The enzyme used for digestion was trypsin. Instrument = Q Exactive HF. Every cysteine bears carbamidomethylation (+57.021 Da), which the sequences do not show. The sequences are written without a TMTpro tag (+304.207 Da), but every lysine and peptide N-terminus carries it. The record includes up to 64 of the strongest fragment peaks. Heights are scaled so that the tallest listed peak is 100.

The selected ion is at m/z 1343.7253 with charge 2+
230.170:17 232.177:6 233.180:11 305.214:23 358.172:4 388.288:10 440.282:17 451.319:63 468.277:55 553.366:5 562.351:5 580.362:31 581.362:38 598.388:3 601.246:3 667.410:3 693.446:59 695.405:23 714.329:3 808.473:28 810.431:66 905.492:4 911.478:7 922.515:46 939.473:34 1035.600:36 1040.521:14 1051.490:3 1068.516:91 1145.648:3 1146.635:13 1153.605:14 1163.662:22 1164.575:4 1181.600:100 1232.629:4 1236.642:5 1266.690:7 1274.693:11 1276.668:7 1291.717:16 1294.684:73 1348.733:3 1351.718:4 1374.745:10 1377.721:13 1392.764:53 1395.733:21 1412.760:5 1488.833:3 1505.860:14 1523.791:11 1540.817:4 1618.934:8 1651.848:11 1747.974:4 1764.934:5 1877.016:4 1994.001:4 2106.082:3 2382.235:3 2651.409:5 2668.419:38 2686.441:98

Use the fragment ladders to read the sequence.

The neutral mass calculated from the precursor m/z 1343.7253 and charge 2+ is 2685.436 Da.

y ladder from the C-terminus, baseline water + proton = 19.018:
y1 451.319: +432.301 = K(+304.21)
y2 580.362: +129.043 = E
y3 693.446: +113.084 = L/I
y4 808.473: +115.027 = D
y5 922.515: +114.042 = N
y6 1035.600: +113.085 = L/I
y7 1163.662: +128.062 = Q
y8 1291.717: +128.055 = Q
y9 1392.764: +101.047 = T
y10 1505.860: +113.096 = L/I
y11 1618.934: +113.074 = L/I
y12 1747.974: +129.040 = E
y13 1877.016: +129.042 = E
y15 2106.082: +229.066 = a gap consistent with D + N
MH+ exceeds the last y ion by 580.36, corresponding to a gap consistent with L/I + Y, after taking off the terminal +304.21

b ladder as read from the N-terminus, with a proton (1.007) as the base:
b1 468.277: +467.270 = Y with the terminal +304.21
b2 581.362: +113.085 = L/I
b3 695.405: +114.043 = N
b4 810.431: +115.026 = D
b5 939.473: +129.042 = E
b6 1068.516: +129.043 = E
b7 1181.600: +113.084 = L/I
b8 1294.684: +113.084 = L/I
b9 1395.733: +101.049 = T
b10 1523.791: +128.058 = Q
b11 1651.848: +128.057 = Q
b12 1764.934: +113.086 = L/I
b14 1994.001: +229.067 = a gap consistent with D + N
Gap between the last b ion and the whole peptide (MH+, less water): 674.43 = a gap, left open

So the match is YLNDEELITQQLNDLEK, and its mass works out to 2685.436 Da. The mass differences alone cannot distinguish L from I.

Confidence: 99%
Fragment annotation:
  305.214 tag ion
  358.172 internal-TQQ
  440.282 a1
  451.319 y1
  468.277 b1
  553.366 a2
  562.351 y2-H2O
  580.362 y2
  581.362 b2
  667.410 a3
  693.446 y3
  695.405 b3
  808.473 y4
  810.431 b4
  905.492 y5-NH3
  911.478 a5
  922.515 y5
  939.473 b5
  1035.600 y6
  1040.521 a6
  1051.490 b6-NH3
  1068.516 b6
  1145.648 y7-H2O
  1146.635 y7-NH3
  1153.605 a7
  1163.662 y7
  1164.575 b7-NH3
  1181.600 b7
  1266.690 a8
  1274.693 y8-NH3
  1276.668 b8-H2O
  1291.717 y8
  1294.684 b8
  1374.745 y9-H2O
  1377.721 b9-H2O
  1392.764 y9
  1395.733 b9
  1488.833 y10-NH3
  1505.860 y10
  1523.791 b10
  1618.934 y11
  1651.848 b11
  1747.974 y12
  1764.934 b12
  1877.016 y13
  1994.001 b14
  2106.082 y15
  2686.441 prec